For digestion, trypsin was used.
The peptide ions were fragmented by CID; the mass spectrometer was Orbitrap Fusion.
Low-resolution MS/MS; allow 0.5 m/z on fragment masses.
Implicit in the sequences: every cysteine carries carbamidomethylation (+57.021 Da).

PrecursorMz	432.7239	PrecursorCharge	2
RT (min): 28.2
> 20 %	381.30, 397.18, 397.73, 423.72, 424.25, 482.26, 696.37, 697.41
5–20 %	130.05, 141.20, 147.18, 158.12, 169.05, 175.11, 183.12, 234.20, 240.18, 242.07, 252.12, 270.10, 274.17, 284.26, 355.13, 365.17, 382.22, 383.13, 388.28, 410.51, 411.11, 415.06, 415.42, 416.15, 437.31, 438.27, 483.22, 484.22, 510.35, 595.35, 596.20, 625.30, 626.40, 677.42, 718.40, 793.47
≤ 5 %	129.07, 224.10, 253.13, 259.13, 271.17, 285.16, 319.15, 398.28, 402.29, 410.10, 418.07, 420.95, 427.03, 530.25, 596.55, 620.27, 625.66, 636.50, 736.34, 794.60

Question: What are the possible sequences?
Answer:
  APADLYSK | high

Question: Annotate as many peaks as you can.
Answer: y1 at 147.18 | y2 at 234.20 | y3 at 397.18 | y4 at 510.35 | y5 at 625.30 | y6 at 696.37 | y7 at 793.47 | b2 at 169.05 | b3 at 240.18 | b4 at 355.13 | b7 at 718.40 | y1-H2O at 129.07 | y1-NH3 at 130.05 | a2 at 141.20 | p-H2O++ at 423.72 | y6 M+1 at 697.41

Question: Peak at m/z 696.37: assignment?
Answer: The m/z 696.37 peak is y6, meaning the last 6 residues (ADLYSK), charge 1+.